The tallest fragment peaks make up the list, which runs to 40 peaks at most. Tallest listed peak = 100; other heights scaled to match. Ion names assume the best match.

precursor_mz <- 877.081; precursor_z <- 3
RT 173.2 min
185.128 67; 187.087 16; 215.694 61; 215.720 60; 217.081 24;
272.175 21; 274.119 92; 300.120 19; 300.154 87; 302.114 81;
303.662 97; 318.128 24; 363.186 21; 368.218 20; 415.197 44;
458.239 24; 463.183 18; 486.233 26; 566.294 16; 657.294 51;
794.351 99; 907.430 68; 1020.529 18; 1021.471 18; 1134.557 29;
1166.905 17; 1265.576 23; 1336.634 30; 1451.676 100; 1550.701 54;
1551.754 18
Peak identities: 363.19: y3+, 657.29: y5+, 794.35: y6+, 907.43: y7+, 1020.53: y8+, 1134.56: y9+, 1336.63: y11+, 1451.68: y12+, 185.13: b2+, 300.15: b3+, 486.23: b4+, 458.24: a4+, 217.08: int TD, 274.12: int DW-CO, 300.12: int TDT-H2O, 302.11: int DW, 318.13: int TDT, 415.20: int LDW
Leading candidate: ALDWLTDTYVDAMNIIHYMTDK - 0.99
Molecular formula: C118H177N27O37S2 | Calculated mass: 2628.2240 Da | Share of listed intensity explained: 67% | Bond coverage: 11 of 21 | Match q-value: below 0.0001 | Source protein: Formate acetyltransferase (pfl, Q59934) | Organism: Streptococcus mutans | Precursor neutral mass: 2628.221 Da | Order not shown by the fragments: A1-L2, L5-V10, A12-M13, Y18-M19, T20-K22

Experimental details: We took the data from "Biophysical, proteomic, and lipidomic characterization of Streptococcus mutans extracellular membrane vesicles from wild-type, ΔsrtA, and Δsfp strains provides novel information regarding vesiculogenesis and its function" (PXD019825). The sample was sourced from Streptococcus mutans serotype C. Recorded for this sample: material: cytoplasmic membrane; medium: Terleckyj defined medium; genotype: wild type. Digestion of the proteins employed trypsin. MS instrument: Q Exactive HF.